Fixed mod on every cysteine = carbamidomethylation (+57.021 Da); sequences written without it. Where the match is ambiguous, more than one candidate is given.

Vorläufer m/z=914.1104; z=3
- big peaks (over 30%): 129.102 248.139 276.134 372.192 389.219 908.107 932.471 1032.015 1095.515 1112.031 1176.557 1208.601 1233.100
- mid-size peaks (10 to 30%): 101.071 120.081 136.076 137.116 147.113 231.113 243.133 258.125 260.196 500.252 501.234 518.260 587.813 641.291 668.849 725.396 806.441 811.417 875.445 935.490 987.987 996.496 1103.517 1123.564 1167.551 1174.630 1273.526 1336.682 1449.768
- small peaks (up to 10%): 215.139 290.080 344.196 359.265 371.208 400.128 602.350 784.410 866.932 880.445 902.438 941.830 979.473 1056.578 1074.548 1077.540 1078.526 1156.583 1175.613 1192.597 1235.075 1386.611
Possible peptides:
1. QFLECAQNQGDIKLCEGFNEVLK	near certain, 99%
Modifications: only the fixed ones
Molecular formula: C118H186N32O39S2
Theoretical neutral mass: 2739.2996 Da
Precursor error: +3.5 ppm
Explained intensity: 82%
Bond coverage: 18 of 22
Organism: Homo sapiens
Observed mass: 2739.309 Da
Order taken from the database: Q1-F2, G10-D11, G17-F18, N19-E20
Ions assigned: 147.11 y(1), 260.20 y(2), 359.27 y(3), 602.35 y(5), 806.44 y(7), 935.49 y(8), 1095.52 y(9), 1208.60 y(10), 1336.68 y(11), 668.85 y(11)^2+, 1449.77 y(12), 725.40 y(12)^2+, 811.42 y(14)^2+, 875.45 y(15)^2+, 932.47 y(16)^2+, 996.50 y(17)^2+, 1032.02 y(18)^2+, 1112.03 y(19)^2+, 1176.56 y(20)^2+, 1233.10 y(21)^2+, 276.13 b(2), 389.22 b(3), 518.26 b(4), 129.10 y(1)-18, 866.93 y(15)-17^2+, 987.99 y(17)-17^2+, 1103.52 y(19)-17^2+, 1167.55 y(20)-18^2+, 258.13 b(2)-18, 371.21 b(3)-18, 372.19 b(3)-17, 500.25 b(4)-18, 501.23 b(4)-17, 1273.53 b(11)-18, 1386.61 b(12)-18, 101.07 a(1), 248.14 a(2), 908.11 p-18^3+, 215.14 internal-LE-28, 243.13 internal-LE, 290.08 internal-EC, 120.08 imm F

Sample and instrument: The sample was taken from Homo sapiens. The peptides result from digestion with trypsin. The fragments were produced by HCD.